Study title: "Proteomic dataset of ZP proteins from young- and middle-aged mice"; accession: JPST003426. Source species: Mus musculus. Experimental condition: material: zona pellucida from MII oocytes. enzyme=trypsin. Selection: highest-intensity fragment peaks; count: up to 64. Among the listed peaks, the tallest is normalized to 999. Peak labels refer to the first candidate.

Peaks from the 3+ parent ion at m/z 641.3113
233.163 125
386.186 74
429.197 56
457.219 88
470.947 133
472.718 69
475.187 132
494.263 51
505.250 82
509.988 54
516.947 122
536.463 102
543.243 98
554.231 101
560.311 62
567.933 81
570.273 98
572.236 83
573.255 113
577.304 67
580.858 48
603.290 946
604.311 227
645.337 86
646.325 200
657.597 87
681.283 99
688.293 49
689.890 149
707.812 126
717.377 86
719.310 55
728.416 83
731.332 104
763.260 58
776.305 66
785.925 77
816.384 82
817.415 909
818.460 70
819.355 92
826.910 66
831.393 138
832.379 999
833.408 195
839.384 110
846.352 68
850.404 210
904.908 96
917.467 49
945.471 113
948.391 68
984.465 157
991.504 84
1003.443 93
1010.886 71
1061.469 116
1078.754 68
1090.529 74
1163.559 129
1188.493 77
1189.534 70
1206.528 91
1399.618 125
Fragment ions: none
Interpretation: unknown
Measured neutral mass: 1920.912 Da